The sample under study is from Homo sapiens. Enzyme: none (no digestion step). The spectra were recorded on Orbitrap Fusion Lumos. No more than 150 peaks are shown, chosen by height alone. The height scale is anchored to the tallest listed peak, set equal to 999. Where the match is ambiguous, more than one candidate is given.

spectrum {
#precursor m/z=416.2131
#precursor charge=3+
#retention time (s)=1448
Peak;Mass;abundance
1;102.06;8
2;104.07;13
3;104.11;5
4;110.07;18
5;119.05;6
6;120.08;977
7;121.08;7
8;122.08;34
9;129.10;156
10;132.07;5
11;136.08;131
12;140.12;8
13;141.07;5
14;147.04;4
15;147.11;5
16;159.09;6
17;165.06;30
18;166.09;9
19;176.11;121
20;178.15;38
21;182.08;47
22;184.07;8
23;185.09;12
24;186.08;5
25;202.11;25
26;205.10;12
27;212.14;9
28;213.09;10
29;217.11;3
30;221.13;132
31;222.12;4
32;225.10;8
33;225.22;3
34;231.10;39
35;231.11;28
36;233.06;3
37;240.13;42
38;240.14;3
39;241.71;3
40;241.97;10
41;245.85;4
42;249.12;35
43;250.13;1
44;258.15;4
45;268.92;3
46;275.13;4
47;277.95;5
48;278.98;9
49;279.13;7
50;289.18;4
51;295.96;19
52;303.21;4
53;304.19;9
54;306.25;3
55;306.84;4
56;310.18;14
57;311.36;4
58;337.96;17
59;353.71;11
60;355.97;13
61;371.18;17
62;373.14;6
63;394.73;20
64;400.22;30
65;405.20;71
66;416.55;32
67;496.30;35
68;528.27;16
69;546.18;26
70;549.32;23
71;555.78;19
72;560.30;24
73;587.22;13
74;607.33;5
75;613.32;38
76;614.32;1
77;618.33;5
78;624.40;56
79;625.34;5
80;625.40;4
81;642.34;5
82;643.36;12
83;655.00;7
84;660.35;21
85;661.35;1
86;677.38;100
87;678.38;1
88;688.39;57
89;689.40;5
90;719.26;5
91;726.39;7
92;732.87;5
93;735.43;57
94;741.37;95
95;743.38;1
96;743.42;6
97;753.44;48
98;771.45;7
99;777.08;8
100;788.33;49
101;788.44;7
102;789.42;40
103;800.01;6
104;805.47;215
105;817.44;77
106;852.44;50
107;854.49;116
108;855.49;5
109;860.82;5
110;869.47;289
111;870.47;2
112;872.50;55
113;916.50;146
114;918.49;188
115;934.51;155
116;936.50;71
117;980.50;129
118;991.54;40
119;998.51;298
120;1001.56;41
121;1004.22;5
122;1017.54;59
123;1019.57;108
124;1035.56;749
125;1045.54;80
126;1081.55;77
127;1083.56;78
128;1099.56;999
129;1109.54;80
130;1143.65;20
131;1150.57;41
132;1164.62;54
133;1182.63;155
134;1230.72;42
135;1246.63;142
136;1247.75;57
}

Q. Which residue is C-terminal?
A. That is tyrosine (Y).

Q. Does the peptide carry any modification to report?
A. Yes, the peptide is modified: oxidation on M7.

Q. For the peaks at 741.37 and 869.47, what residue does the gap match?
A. The peaks are 128.10 apart, matching lysine (K) with residue mass 128.09.

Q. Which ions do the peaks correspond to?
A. 102.06: immonium E, 120.08: immonium F, 121.08: immonium F 13C, 136.08: immonium Y, 182.08: y1, 213.09: int TE-H2O, 221.13: a2, 231.10: int TE, 231.11: b2-H2O, 240.13: int EK-H2O, 249.12: b2, 250.13: b2 13C, 258.15: int EK, 310.18: y2, 549.32: y4-CH4SO, 560.30: int KQRM[Oxidation], 613.32: y4, 614.32: y4 13C, 677.38: y5-CH4SO, 678.38: y5-CH4SO 13C, 741.37: y5, 805.47: y6-CH4SO, 852.44: y6-NH3, 869.47: y6, 870.47: y6 13C, 934.51: y7-CH4SO, 980.50: y7-H2O, 998.51: y7, 1001.56: b8-CH4SO, 1035.56: y8-CH4SO, 1081.55: y8-H2O, 1099.56: y8, 1246.63: prec

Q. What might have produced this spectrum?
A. FTEKQRM[Oxidation]KY
Reliability: 0.99

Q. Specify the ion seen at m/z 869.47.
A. m/z 869.47: y6, the last 6 residues (KQRMKY), charge 1+.

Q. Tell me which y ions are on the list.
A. y1, y2, y4, y5, y6, y7 and y8.